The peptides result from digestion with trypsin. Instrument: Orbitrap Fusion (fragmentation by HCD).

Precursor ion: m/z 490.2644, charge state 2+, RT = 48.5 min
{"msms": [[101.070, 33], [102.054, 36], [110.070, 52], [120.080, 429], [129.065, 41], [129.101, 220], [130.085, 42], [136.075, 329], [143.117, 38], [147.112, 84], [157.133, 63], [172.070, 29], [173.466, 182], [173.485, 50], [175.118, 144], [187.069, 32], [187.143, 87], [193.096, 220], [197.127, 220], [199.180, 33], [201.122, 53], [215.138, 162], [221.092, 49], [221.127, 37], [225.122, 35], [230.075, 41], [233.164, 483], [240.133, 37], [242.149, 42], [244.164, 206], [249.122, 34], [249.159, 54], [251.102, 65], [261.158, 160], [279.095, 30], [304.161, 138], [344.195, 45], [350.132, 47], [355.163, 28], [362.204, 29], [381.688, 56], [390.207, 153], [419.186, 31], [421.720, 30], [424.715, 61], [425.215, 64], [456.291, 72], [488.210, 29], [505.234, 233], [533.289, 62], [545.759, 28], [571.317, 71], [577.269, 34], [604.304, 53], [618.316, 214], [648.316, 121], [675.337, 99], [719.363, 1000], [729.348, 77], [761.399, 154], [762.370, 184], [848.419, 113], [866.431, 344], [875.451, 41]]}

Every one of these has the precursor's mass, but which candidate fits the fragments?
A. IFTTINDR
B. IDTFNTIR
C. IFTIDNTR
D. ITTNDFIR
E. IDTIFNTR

C; IFTIDNTR. Per candidate, the matched b and y ions number 6 for A, 2 for B, 8 for C, 3 for D and 3 for E.

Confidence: confident, 99%
Peak labels:
* 120.080 = imm(F)
* 175.118 = y1
* 187.143 = int TI-CO
* 197.127 = int TI-H2O
* 215.138 = int TI
* 221.127 = int FT-CO
* 230.075 = int DN
* 233.164 = a2
* 249.122 = int FT
* 261.158 = b2
* 344.195 = b3-H2O
* 362.204 = b3
* 390.207 = y3
* 424.715 = y7-H2O++
* 425.215 = y7-H2O++ 13C
* 488.210 = y4-NH3
* 505.234 = y4
* 618.316 = y5
* 719.363 = y6
* 848.419 = y7-H2O
* 866.431 = y7